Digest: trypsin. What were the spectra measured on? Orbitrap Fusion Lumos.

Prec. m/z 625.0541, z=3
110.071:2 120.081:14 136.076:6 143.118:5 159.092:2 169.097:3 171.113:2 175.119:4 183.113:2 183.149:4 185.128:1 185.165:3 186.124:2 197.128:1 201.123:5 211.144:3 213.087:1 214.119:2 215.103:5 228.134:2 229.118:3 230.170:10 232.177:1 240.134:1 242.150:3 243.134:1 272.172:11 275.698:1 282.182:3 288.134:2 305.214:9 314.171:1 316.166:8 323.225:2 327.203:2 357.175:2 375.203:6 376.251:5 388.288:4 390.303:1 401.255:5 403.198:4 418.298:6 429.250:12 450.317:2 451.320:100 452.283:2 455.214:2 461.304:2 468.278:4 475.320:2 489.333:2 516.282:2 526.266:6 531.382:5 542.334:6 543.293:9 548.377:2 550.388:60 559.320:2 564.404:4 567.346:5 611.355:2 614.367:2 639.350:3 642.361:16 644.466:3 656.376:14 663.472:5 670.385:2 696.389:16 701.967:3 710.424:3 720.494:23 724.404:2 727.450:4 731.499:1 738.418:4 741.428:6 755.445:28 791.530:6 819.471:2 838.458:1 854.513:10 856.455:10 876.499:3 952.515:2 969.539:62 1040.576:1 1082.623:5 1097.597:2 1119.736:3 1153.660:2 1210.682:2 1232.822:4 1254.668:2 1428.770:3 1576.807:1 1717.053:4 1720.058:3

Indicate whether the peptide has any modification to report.
Yes. To be listed: a TMTpro tag on K15.

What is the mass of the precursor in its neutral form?
The neutral mass is 1872.140 Da, from (m/z − 1.00728) × 3.

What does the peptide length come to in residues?
Residues: 15.

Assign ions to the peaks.
y1 451.320, b9 969.539, y2 550.388, b7 755.445, y4 720.494, internal PAFLNV 642.361, imm. F 120.081, b6 656.376, b4 429.250, b8 854.513, internal PAFLN 543.293, cleaved tag 305.214, internal PAF 316.166, b5 542.334, y5 791.530, internal FLN 375.203, a4 401.255, y3 663.472, internal DI-CO 201.123, b10 1082.623, internal VD 215.103, internal GL-CO 143.118, a7 727.450, a2 183.149, b7-NH3 738.418, b6-NH3 639.350, b2 211.144, internal IAG 242.150, internal PA 169.097, b3 282.182, internal DI 229.118, b9-NH3 952.515, internal GL 171.113, b12 1210.682, internal LN 228.134, internal DIAG 357.175, b11 1153.660, internal NV 214.119, internal NV-CO 186.124, internal LNV 327.203, internal IA 185.128, y2++ 275.698, internal VVD 314.171

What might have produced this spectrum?
IPAFLNVVDIAGLVK(tmtpro) [99%]

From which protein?
Obg-like ATPase 1 (Ola1, Q9CZ30), residues 84 to 98.

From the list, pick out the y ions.
y1, y2, y3, y4 and y5.

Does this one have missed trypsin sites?
Count: 0.